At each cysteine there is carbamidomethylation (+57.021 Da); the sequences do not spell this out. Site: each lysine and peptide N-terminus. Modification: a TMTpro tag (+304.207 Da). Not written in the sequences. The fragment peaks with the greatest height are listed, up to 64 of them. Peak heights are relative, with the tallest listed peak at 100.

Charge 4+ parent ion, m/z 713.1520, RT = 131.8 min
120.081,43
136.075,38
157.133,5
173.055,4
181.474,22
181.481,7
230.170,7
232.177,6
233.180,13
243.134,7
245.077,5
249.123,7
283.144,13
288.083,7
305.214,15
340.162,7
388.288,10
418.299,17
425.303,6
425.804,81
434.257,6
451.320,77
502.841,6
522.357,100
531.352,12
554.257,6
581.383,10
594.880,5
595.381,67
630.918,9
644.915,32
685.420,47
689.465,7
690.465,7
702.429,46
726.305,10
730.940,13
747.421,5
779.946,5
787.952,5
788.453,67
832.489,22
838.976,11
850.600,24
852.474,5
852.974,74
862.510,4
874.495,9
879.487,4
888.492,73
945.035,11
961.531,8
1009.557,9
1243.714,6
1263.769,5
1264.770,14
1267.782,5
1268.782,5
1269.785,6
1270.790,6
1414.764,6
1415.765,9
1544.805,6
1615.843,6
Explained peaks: 120.081 -> Imm-F; 136.075 -> Imm-Y; 173.055 -> internal-DG; 243.134 -> internal-LE; 245.077 -> internal-DE; 288.083 -> internal-DGD; 305.214 -> intact tag; 340.162 -> internal-PGGQ; 418.299 -> b1; 425.804 -> b2++; 451.320 -> y1; 502.841 -> b4++; 522.357 -> y2; 531.352 -> b5++; 554.257 -> internal-PGGQVD; 595.381 -> b6++; 644.915 -> b7++; 685.420 -> y3; 702.429 -> b8++; 730.940 -> b9++; 779.946 -> b10-NH3++; 788.453 -> b10++; 832.489 -> y4; 850.600 -> b2; 852.974 -> b11++; 879.487 -> b12-H2O++; 888.492 -> b12++; 945.035 -> b13++; 961.531 -> y5; 1009.557 -> b14++
Leading candidate: LKPGGQVDGDEALEFYAK - near certain, 99%
Mods: only the fixed ones | Precursor mass error: -0.1 ppm | Matched intensity: 78% | Termini: one end was not made by the enzyme | Order not shown by the fragments: P3-G4

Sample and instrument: Species in the dataset: Homo sapiens and Mus musculus. Conditions of this sample: run type: fraction series; material: hippocampus; tmt channels: wild type and Crbn knockout mice (4 each); fraction: 10. Proteins were digested with trypsin. Spectra from Orbitrap Eclipse, fragmentation method HCD.